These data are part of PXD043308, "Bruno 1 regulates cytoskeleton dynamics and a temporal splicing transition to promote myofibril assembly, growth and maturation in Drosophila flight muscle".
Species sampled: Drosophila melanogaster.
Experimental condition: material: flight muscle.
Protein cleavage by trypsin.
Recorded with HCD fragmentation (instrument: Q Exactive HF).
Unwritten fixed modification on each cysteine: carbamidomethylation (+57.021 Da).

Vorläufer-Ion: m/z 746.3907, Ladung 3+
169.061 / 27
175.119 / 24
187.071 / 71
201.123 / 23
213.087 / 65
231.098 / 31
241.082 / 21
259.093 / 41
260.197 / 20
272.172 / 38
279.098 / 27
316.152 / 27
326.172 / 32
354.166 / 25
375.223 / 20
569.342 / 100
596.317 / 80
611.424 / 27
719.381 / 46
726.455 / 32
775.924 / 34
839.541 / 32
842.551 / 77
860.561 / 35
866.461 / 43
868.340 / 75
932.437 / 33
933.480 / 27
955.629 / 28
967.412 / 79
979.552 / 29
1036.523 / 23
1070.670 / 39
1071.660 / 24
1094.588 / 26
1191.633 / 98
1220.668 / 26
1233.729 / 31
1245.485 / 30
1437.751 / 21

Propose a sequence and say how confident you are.
1) EEISDLLSMENHIDLIIPR (0.99)

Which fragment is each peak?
{"y1": 175.119, "a2": 231.098, "b2-18": 241.082, "b2": 259.093, "y2": 272.172, "internal ISD": 316.152, "b3-18": 354.166, "y5": 611.424, "y12^2+": 719.381, "y6": 726.455, "y13^2+": 775.924, "y7": 839.541, "y12": 1437.751}
Looks chimeric with: EGLPDLSQYLDKL, 2+, precursor 745.89. Ions: b2 187.071, y2 260.197, y3 375.223, y7 866.461, y8 979.552, y10 1191.633